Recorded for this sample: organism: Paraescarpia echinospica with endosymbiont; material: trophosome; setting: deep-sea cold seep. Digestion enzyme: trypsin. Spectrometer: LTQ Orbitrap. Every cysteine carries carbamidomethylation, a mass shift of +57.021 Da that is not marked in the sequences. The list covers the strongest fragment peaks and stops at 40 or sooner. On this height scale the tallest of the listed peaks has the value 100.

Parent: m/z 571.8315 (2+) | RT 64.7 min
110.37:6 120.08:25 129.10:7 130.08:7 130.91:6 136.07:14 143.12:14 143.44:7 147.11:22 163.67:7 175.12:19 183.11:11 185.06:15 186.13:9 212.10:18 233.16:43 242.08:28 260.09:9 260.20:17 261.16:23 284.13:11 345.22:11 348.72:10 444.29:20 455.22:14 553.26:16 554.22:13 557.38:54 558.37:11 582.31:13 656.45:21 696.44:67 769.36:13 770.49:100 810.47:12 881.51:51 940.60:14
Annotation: 175.12 (y1) | 345.22 (y3) | 444.29 (y4) | 557.38 (y5) | 656.45 (y6) | 770.49 (y7) | 940.60 (y9) | 260.09 (b3) | 185.06 (b2-H2O) | 242.08 (b3-H2O)
Putative peptide: DSGINVIVGLR (99%)
Modified residues: none
Calculated mass: 1141.6455 Da
Mass error: +2.6 ppm
Bonds covered: 8 of 10
Neutral mass: 1141.648 Da
Residues the ladder does not order: D1-S2, G9-L10